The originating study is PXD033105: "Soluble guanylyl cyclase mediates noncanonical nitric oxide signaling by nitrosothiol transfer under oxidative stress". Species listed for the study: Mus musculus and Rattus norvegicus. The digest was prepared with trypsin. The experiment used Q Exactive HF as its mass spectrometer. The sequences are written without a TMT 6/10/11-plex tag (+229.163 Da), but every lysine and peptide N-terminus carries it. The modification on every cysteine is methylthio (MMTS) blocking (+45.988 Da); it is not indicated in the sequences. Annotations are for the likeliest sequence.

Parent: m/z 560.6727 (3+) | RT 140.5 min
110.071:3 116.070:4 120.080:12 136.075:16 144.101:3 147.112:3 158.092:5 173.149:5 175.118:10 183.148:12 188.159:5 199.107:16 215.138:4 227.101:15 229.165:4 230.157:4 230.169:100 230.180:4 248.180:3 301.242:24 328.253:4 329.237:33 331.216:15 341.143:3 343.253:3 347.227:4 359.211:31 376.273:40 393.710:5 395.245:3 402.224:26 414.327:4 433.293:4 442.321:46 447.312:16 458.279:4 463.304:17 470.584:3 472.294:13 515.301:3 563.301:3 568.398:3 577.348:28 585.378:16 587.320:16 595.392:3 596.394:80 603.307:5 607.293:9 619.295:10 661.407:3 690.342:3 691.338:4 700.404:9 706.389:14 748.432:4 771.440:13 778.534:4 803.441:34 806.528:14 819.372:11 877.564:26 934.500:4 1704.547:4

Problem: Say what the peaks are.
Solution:
376.273: y1 +K
463.304: y2 +S
577.348: y3 +N
706.389: y4 +E
803.441: y5 +P
402.224: y5++
329.237: b1 +V
442.321: b2 +L
596.394: b4 +PG
806.528: b6 +PI
877.564: b7 +A
393.710: y5-NH3++
301.242: a1
414.327: a2
568.398: a4
778.534: a6
199.107: PE-CO internal
227.101: PE internal
341.143: PEN internal
230.169: cleaved tag

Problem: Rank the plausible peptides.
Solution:
1) VLPGPIAPENSK - 99%
Further peaks fit a co-eluting peptide: EVEIAYSDVAK (3+, m/z 561.32): y2 447.312, b2 458.279, b3 587.320, y4 661.407, b4 700.404, y5 748.432, b5 771.440, b6 934.500